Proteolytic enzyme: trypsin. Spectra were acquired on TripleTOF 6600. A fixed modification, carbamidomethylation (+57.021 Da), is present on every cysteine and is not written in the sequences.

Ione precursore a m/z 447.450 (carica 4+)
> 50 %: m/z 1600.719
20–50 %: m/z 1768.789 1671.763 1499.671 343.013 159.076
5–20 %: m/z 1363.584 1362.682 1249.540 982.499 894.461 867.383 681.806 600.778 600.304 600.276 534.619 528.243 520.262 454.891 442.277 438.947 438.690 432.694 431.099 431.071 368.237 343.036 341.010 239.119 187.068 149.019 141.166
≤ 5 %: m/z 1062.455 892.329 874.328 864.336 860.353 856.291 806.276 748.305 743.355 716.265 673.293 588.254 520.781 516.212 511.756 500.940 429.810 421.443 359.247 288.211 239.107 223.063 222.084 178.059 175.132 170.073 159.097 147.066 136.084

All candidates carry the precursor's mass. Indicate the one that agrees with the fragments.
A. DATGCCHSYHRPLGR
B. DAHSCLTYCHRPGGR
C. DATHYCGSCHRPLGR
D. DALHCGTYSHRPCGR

Answer: C

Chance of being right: 99%
Assigned peaks: a2 (159.076); b2 (187.068); y4 (442.277); y11(3+) (454.891); y9-17(2+) (511.756); y9(2+) (520.262); b5 (588.254); y10(2+) (600.276); y11-17(2+) (673.293); y11(2+) (681.806); a8 (864.336); b8-18 (874.328); b8 (892.329); y8 (982.499); y12 (1499.671); y13 (1600.719); y14 (1671.763)